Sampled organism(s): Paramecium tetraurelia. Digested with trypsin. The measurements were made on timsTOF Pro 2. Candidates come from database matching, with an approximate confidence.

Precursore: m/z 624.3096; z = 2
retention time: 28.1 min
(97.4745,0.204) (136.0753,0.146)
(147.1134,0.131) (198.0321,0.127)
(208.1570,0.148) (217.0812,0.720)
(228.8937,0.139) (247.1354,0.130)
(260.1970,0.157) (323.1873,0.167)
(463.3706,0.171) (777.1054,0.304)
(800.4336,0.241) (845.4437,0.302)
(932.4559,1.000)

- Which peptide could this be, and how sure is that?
  TDVSNEENVIK
Confidence: very high, 99%

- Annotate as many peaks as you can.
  {"y1": 147.11, "b2": 217.08, "y2": 260.20, "y7": 845.44, "y8": 932.46}